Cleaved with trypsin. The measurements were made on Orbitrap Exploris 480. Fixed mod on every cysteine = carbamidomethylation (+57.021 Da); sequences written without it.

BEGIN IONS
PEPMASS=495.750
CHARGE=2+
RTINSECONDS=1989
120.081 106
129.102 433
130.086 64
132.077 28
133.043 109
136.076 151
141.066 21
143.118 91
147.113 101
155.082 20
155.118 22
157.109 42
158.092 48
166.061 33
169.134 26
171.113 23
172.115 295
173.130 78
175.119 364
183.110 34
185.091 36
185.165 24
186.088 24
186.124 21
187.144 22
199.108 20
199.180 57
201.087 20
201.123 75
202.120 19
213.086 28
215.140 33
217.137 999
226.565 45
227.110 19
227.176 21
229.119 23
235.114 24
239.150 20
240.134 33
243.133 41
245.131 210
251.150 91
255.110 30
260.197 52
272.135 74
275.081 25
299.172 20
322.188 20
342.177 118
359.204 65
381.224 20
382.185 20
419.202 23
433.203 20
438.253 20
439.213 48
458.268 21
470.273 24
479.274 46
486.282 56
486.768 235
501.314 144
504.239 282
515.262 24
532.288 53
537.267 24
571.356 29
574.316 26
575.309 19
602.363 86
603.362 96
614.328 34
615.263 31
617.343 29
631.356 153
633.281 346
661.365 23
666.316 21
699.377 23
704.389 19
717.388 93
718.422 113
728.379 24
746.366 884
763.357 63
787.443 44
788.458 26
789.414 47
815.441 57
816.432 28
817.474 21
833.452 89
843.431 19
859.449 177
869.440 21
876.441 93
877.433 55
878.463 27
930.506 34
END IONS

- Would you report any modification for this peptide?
  Negative.

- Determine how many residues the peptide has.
  The peptide has 8 residues.

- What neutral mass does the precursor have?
  Evaluating 2 × (m/z − 1.00728) gives 989.485 Da.

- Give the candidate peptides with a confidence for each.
  MIIEAREE
Confidence: 99%
Close rivals: none

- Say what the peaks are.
  217.137 a2+; 245.131 b2+; 433.203 y3+; 470.273 int(IEAR); 504.239 y4+; 615.263 y5-H2O+; 633.281 y5+; 746.366 y6+; 815.441 a7+; 843.431 b7+; 859.449 y7+